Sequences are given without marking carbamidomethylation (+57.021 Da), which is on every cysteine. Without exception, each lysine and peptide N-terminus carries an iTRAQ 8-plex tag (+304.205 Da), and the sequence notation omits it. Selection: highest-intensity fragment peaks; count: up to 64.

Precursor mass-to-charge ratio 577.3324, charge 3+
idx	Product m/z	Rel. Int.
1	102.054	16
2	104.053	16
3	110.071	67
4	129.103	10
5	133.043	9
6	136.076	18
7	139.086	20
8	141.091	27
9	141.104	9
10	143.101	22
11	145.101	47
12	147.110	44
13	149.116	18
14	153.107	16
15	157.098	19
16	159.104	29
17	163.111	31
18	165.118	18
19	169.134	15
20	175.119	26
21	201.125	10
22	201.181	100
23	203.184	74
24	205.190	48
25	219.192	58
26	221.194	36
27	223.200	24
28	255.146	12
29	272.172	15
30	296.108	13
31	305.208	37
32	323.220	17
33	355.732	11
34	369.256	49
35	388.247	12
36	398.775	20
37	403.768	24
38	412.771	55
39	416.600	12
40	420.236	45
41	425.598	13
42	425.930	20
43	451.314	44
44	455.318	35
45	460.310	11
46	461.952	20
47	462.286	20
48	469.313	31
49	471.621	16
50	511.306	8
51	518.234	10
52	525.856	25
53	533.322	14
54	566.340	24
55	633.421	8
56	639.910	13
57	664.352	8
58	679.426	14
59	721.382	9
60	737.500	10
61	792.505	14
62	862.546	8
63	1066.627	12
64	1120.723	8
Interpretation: DLMGFGTKPR
Reliability: strong
Alternatives: none found
Molecular formula: C63[13C]14H128N20[15N]2O20S
Monoisotopic mass: 1728.9806 Da
Intensity explained: 11%
Bonds covered: 7 of 9
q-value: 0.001
Order not fixed by the main ion series: G6-K8
Ions assigned: 104.053 = immonium M | 175.119 = y1 | 255.146 = y2-NH3 | 272.172 = y2 | 420.236 = b1 | 533.322 = b2 | 664.352 = b3 | 721.382 = b4 | 862.546 = y5 | 1066.627 = y7

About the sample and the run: The biological source of the sample is Capra hircus. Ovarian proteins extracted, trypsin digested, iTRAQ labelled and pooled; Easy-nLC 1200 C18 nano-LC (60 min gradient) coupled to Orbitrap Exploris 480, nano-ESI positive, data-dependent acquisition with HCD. The sample: strain: Anhui white goat; material: ovary; itraq mix: prepubertal and pubertal ovaries. Digestion was done with trypsin.